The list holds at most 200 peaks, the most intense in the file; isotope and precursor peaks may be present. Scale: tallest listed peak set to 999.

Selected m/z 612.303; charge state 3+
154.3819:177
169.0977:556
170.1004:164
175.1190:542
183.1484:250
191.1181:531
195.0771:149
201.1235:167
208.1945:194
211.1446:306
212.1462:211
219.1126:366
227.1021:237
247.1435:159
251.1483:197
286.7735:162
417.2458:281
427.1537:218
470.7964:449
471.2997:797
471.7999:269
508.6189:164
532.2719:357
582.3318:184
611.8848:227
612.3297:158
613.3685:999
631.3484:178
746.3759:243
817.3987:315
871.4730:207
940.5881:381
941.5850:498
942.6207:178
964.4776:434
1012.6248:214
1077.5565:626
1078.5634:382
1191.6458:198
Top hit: FADSSHLLFADVDLER
Reliability: almost certain, 99%
Modified residues: none
Elemental formula: C82H123N21O27
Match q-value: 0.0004
Protein: Glutamine-dependent NAD(+) synthetase (nadE, Q1LQL0)
Protein's organism: Cupriavidus metallidurans
Neutral mass: 1833.887 Da
Order not shown by the fragments: F1-A2, D3-L7, L14-E15
Fragment assignments:
* 1077.5565 = y9
* 175.1190 = y1
* 191.1181 = a2
* 964.4776 = y8
* 1078.5634 = y9 isotope
* 219.1126 = b2
* 532.2719 = y4
* 817.3987 = y7
* 417.2458 = y3
* 746.3759 = y6
* 631.3484 = y5

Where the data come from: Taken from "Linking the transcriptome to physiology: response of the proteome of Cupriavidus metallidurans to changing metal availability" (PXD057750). Sampled organism(s): Cupriavidus metallidurans CH34. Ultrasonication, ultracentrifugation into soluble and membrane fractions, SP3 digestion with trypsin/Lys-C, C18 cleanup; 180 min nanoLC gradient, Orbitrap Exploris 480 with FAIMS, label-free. Peptides were generated by digestion with trypsin. How were the spectra acquired? On Orbitrap Exploris 480, using HCD.